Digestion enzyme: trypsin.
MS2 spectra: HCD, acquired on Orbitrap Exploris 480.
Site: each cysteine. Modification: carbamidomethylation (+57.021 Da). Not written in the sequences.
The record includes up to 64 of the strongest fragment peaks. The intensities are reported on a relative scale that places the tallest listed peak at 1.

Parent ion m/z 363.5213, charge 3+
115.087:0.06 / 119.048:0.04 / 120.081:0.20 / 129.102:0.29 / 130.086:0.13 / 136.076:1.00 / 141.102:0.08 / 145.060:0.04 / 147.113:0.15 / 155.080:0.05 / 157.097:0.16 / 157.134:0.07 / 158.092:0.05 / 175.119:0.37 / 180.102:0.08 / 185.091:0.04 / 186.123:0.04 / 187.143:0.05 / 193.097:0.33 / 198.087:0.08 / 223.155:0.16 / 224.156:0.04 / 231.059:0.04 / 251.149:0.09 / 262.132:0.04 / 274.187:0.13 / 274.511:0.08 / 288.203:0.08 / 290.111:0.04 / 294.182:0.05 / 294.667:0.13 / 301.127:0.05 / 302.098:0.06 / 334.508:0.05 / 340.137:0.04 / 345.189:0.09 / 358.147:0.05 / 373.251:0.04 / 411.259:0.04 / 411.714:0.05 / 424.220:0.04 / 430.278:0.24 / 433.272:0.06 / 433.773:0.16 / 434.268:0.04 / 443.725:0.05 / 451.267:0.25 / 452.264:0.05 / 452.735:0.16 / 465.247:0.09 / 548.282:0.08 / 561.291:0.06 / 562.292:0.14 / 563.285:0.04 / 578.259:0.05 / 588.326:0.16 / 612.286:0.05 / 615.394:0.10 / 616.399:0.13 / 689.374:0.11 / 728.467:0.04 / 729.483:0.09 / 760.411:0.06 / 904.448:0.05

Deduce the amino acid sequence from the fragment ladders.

The uncharged mass of the precursor at m/z 363.5213 (3+) is 1087.542 Da.

The y ladder begins at 19.018 (water plus a proton) and is read from the C-terminus:
y1 175.119: +156.101 = R
y2 288.203: +113.084 = L/I
y3 451.267: +163.064 = Y
y4 588.326: +137.059 = H
y5 689.374: +101.048 = T
y6 760.411: +71.037 = A
What remains between the final y ion and the whole peptide (MH+)? 328.14 = a gap that this step does not resolve

What the steps support is {328.14}ATHYLR; they leave the rest open. Read L as L or I.

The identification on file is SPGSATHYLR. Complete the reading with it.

Gap 328.14 -> SPGS (328.138)
Whole peptide: calculated 1087.541 Da, measured 1087.542.

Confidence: very high, 99%
Ion assignments: 136.076 Y immonium; 145.060 int(GS); 155.080 int(PG); 157.097 a2; 158.092 y1-NH3; 175.119 y1; 185.091 b2; 288.203 y2; 294.667 y4++; 301.127 int(HY); 334.508 y9+++; 345.189 y5++; 451.267 y3; 452.735 y8++; 588.326 y4; 689.374 y5; 760.411 y6